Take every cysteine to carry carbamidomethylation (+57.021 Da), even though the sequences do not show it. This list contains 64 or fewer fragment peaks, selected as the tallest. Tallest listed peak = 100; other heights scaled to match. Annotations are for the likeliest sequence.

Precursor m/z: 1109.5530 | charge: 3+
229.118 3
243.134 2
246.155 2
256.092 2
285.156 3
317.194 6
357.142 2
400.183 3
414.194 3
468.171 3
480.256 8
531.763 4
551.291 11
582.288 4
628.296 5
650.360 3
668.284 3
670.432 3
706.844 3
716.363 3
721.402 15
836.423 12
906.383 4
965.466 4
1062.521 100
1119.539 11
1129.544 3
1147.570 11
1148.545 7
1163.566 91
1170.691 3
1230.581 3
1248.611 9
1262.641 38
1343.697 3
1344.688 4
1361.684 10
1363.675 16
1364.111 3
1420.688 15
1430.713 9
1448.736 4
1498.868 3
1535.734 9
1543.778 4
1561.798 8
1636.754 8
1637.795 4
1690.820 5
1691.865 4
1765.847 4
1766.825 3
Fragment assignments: {"246.155": "y2 +AR", "317.194": "y3 +A", "480.256": "y4 +Y", "551.291": "y5 +A", "650.360": "y6 +V", "721.402": "y7 +A", "836.423": "y8 +D", "965.466": "y9 +E", "1062.521": "y10 +P", "531.763": "y10++", "1163.566": "y11 +T", "582.288": "y11++", "1262.641": "y12 +V", "1363.675": "y13 +T", "1420.688": "y14 +G", "1535.734": "y15 +D", "1636.754": "y16 +T", "1765.847": "y17 +E", "285.156": "b3 +VGQ", "400.183": "b4 +D", "628.296": "b6 +LD", "906.383": "b8 +YD", "1147.570": "b10 +KL", "1248.611": "b11 +T", "1361.684": "b12 +L", "1448.736": "b13 +S", "1561.798": "b14 +I", "1690.820": "b15 +E", "1129.544": "b10-H2O", "1230.581": "b11-H2O", "1343.697": "b12-H2O", "1344.688": "b12-NH3", "1430.713": "b13-H2O", "716.363": "b13-NH3++", "1543.778": "b14-H2O", "229.118": "int(DL)", "243.134": "int(IE)"}
Candidate sequences:
1) VGQDLDYDKLTLSIETDGTVTPEDAVAYAAR, probability 99%
Precursor mass error: +5.1 ppm
Share of listed intensity explained: 88%
Cleavages seen: 24 of 30

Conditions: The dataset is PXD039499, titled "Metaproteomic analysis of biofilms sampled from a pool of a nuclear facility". Sample details: organism: biofilm bacterial community (Sphingomonas, Caulobacter, Acidovorax); material: biofilm scraped from pool wall; setting: storage pool for radioactive materials in a nuclear facility. The protein sample was treated with trypsin for digestion. The data come from Q Exactive HF.